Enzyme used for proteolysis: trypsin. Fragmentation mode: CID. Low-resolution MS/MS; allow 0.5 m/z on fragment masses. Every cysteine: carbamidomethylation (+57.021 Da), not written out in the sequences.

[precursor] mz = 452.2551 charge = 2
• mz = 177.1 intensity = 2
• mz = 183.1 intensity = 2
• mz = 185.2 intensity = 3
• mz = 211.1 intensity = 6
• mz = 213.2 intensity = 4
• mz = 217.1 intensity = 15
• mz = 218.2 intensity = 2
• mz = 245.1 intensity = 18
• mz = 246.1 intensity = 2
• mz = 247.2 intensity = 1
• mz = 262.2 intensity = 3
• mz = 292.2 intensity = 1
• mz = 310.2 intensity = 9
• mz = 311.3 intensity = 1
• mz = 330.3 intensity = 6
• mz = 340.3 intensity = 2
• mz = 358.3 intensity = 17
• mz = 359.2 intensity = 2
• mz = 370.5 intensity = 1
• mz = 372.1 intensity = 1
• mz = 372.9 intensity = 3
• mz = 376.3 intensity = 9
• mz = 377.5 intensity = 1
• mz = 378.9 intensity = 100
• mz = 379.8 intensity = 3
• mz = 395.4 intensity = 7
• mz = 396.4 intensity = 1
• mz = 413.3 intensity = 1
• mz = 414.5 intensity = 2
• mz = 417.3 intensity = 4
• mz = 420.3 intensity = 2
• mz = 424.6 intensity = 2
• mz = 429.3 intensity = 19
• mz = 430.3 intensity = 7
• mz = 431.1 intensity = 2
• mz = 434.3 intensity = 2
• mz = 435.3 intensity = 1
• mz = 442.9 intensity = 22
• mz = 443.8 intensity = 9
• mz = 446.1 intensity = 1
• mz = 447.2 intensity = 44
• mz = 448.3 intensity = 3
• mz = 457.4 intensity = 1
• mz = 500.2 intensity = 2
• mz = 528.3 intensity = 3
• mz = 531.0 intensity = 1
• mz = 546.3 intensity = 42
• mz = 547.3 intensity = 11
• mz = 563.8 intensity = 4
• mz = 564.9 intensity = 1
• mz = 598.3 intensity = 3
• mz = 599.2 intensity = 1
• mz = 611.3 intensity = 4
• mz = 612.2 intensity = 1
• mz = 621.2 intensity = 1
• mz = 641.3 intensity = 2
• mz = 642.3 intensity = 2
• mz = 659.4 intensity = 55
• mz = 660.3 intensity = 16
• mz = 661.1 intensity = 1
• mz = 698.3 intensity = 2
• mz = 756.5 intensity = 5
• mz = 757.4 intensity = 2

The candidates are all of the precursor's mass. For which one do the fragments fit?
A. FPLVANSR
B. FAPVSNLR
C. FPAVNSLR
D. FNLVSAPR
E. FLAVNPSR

Pick A, FPLVANSR.

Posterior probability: 0.99
Assignments: 262.2 (y(2) +SR), 376.3 (y(3) +N), 447.2 (y(4) +A), 546.3 (y(5) +V), 659.4 (y(6) +L), 756.5 (y(7) +P), 378.9 (y(7)(2+)), 245.1 (b(2) +FP), 358.3 (b(3) +L), 217.1 (a(2)), 429.3 (a(4)), 377.5 (y(3) iso1), 448.3 (y(4) iso1), 547.3 (y(5) iso1), 660.3 (y(6) iso1), 757.4 (y(7) iso1)